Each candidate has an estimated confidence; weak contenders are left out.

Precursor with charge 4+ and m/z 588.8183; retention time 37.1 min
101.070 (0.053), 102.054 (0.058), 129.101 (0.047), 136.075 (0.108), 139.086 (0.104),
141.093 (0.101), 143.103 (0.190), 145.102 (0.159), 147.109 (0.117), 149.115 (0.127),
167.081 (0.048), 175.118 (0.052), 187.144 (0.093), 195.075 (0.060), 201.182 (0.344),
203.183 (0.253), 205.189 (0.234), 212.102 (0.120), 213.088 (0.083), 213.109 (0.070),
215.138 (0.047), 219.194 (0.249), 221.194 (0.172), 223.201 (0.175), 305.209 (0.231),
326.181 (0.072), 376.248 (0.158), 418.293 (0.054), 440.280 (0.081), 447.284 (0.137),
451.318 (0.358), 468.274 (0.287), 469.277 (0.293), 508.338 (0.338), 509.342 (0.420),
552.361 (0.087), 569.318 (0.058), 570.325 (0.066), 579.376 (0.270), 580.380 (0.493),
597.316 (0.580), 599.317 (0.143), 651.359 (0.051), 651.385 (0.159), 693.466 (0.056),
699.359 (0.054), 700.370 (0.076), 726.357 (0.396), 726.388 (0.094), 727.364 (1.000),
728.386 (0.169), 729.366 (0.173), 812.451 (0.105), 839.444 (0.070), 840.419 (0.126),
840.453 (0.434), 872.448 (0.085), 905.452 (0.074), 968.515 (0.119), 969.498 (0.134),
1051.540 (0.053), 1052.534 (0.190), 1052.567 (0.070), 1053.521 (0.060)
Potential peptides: {"[+304.2054]-AAFGLSEAGFNTAC[+57.0215]VTK[+304.2054]": "90%"}
Mods: an iTRAQ 8-plex tag on the N-terminus, carbamidomethylation on C14 and an iTRAQ 8-plex tag on K17
Theoretical neutral mass: 2351.2405 Da
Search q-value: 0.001
Protein: Succinate dehydrogenase [ubiquinone] flavoprotein subunit, mitochondrial (SDHA, A0ABI7VTC6)
Neutral mass: 2351.244 Da
Fragment annotation: 102.05 -> immonium E, 305.21 -> cleaved tag, 376.25 -> b1, 447.28 -> b2, 451.32 -> y1, 552.36 -> y2, 651.39 -> b4

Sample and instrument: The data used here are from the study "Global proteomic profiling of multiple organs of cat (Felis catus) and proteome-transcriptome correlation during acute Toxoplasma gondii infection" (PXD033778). The sample is from Felis catus. Proteolysis was carried out with trypsin. The experiment used TripleTOF 5600 as its mass spectrometer.